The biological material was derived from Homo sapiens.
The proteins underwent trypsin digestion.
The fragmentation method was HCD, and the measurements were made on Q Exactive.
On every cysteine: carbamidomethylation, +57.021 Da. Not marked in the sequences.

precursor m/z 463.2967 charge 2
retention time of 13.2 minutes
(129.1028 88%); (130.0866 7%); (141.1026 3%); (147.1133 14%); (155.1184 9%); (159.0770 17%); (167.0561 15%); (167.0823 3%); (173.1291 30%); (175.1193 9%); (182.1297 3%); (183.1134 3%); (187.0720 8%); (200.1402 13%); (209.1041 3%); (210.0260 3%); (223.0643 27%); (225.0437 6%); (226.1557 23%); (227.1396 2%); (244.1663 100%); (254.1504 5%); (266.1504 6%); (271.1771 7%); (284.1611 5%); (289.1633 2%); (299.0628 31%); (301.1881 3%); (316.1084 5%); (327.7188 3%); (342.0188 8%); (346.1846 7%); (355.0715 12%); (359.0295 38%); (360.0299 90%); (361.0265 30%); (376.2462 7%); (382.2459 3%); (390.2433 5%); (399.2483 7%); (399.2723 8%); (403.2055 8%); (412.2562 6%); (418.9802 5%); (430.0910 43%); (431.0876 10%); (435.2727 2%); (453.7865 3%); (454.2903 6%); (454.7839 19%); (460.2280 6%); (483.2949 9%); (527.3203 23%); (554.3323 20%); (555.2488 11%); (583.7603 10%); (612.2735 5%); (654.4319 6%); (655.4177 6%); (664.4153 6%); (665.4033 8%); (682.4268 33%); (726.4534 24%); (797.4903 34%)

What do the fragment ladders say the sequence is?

Precursor neutral mass is 924.579 Da (m/z 463.2967, charge state 2+).

Series: y; read from: C-terminus; start: water plus a proton (19.018):
y1 147.1133: +128.0955 = K
y2 244.1663: +97.0530 = P
y ion 527.3203: +283.1540 = residues left unassigned
y ion 655.4177: +128.0974 = K
y ion 726.4534: +71.0357 = A
y ion 797.4903: +71.0369 = A
Last y ion to MH+: 128.10 = K

The b-ion series, read from the N-terminus, with a start of 1.007 (one proton):
b2 200.1402: +199.1329 = possibly A + K
b3 271.1771: +71.0369 = A
b4 399.2723: +128.0952 = K
b ion 682.4268: +283.1545 = residues left unassigned
The last b ion falls 225.15 short of MH+ minus water, which corresponds to possibly K + P

Combined: KAAK[283.1545]PK. These steps give only the mass of each gap.

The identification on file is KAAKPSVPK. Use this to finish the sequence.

The gap of 283.1545 is PSV, calculated 283.153.
The peptide's calculated mass is 924.576 Da.

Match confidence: 99%
Ions assigned: 129.1028 [y1-H2O] | 130.0866 [y1-NH3] | 147.1133 [y1] | 182.1297 [b2-H2O] | 183.1134 [b2-NH3] | 200.1402 [b2] | 226.1557 [y2-H2O] | 227.1396 [y2-NH3] | 244.1663 [y2] | 254.1504 [b3-NH3] | 266.1504 [internal PSV-H2O] | 271.1771 [b3] | 284.1611 [internal PSV] | 382.2459 [b4-NH3] | 390.2433 [b8^2] | 399.2483 [y8^2] | 399.2723 [b4] | 412.2562 [y4-H2O] | 454.2903 [precursor-H2O^2] | 454.7839 [precursor-NH3^2] | 527.3203 [y5] | 654.4319 [a7] | 655.4177 [y6] | 664.4153 [b7-H2O] | 665.4033 [b7-NH3] | 682.4268 [b7] | 726.4534 [y7] | 797.4903 [y8]